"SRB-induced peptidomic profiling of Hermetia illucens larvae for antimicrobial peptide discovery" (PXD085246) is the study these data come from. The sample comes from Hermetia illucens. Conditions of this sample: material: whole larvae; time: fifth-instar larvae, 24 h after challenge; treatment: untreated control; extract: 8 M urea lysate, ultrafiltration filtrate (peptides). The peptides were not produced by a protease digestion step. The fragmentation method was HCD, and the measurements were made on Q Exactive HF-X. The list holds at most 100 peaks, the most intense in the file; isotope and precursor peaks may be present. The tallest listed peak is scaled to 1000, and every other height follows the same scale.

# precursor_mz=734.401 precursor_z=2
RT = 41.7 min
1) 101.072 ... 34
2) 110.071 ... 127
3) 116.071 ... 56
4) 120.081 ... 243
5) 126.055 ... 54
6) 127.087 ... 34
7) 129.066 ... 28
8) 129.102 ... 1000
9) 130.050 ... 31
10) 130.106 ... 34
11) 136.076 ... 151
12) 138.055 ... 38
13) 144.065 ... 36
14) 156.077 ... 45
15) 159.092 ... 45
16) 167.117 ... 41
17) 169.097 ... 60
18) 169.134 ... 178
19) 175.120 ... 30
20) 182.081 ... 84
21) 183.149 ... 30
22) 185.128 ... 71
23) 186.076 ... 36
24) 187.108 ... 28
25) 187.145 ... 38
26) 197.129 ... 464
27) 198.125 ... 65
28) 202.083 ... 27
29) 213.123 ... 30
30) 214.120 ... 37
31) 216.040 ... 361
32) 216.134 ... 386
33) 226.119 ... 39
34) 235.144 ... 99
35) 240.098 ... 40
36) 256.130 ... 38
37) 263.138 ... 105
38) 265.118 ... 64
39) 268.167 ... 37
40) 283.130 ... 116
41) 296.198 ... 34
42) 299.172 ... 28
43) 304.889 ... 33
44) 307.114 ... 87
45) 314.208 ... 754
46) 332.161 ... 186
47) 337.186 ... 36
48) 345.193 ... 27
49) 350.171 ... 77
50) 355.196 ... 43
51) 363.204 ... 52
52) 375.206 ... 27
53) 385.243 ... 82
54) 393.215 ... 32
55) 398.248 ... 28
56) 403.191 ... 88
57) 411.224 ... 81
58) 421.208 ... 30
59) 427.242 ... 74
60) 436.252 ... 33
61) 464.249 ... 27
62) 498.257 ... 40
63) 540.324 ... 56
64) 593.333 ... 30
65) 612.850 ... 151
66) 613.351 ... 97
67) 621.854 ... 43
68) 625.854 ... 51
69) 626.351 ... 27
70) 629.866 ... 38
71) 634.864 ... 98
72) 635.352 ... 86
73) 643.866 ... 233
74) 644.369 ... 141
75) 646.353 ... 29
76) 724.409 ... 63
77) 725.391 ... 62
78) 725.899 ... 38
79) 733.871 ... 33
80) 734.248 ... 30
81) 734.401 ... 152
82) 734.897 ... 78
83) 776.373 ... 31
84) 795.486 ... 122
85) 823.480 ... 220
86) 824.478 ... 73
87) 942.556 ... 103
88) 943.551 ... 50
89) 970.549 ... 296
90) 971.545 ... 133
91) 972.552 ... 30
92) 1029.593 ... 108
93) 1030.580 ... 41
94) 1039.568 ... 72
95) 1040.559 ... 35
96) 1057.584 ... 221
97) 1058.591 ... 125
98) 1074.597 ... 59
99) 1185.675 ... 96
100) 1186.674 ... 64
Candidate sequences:
  VNGRIPSVFSKTY	0.99
Modifications: none
Molecular formula: C67H106N18O19
Cleavages seen: 9 of 12
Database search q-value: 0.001
From protein: Small ribosomal subunit protein uS4 (HERILL_LOCUS5099, A0A7R8UK63)
Position in protein: 2-14
Organism: Hermetia illucens
Order not fixed by the main ion series: V1-N2, G3-R4, P6-S7
Marked peaks: 182.08 = y1 | 283.13 = y2 | 411.22 = y3 | 498.26 = y4 | 214.12 = b2 | 427.24 = b4 | 540.32 = b5 | 724.41 = b7 | 823.48 = b8 | 970.55 = b9 | 1057.58 = b10 | 1185.68 = b11 | 643.87 = b12++ | 265.12 = y2-H2O | 393.22 = y3-H2O | 1039.57 = b10-H2O | 1040.56 = b10-NH3 | 634.86 = b12-H2O++ | 635.35 = b12-NH3++ | 795.49 = a8 | 942.56 = a9 | 1029.59 = a10 | 725.39 = prec-H2O++ | 734.40 = prec++ | 345.19 = FSK-H2O internal | 363.20 = FSK internal | 421.21 = SVFS internal | 464.25 = FSKT internal | 646.35 = PSVFSK internal | 120.08 = imm. F | 136.08 = imm. Y | 644.37 = b12++ isotope | 725.90 = prec-H2O++ isotope | 734.90 = prec++ isotope | 824.48 = b8 isotope | 971.55 = b9 isotope | 972.55 = b9 2nd isotope | 1058.59 = b10 isotope | 1186.67 = b11 isotope